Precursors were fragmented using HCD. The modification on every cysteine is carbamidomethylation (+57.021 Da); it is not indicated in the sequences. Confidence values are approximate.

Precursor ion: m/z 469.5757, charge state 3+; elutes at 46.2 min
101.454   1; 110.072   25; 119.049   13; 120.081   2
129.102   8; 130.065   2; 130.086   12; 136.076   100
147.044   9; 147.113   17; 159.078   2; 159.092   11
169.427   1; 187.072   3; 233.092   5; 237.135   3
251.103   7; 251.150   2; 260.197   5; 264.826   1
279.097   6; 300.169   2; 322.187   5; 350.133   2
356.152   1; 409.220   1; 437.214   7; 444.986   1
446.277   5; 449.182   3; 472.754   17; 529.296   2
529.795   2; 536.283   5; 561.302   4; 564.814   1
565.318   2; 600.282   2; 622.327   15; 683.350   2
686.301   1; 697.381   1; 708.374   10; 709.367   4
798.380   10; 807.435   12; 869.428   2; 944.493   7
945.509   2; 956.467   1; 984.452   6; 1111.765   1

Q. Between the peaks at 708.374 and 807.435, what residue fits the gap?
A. A residue mass of 99.068, that of valine (V), matches the observed gap of 99.061.

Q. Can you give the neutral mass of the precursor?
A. Mass (neutral) 1405.705 Da, computed as (m/z − 1.00728) × 3.

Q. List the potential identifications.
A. YDALHVFDWIK (prob. 99%)

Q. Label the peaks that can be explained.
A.
* 110.072 = imm. H
* 120.081 = imm. F
* 129.102 = y1-18
* 130.086 = y1-17
* 136.076 = imm. Y
* 147.113 = y1
* 159.078 = int. DA-28
* 159.092 = imm. W
* 187.072 = int. DA
* 237.135 = int. HV
* 251.103 = a2
* 251.150 = int. LH
* 260.197 = y2
* 279.097 = b2
* 300.169 = int. WI
* 322.187 = int. ALH
* 350.133 = b3
* 437.214 = int. DALH
* 446.277 = y3
* 449.182 = int. FDW
* 472.754 = y7^2+
* 529.296 = y8^2+
* 529.795 = y8^2+ isotope
* 561.302 = y4
* 564.814 = y9^2+
* 600.282 = b5
* 622.327 = y10^2+
* 708.374 = y5
* 807.435 = y6
* 944.493 = y7

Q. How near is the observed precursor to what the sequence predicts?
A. The m/z should be 469.5750 in theory, so the error is +1.6 ppm.

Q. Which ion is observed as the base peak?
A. m/z: 136.076 | Ion: imm. Y | Description: the immonium ion of tyrosine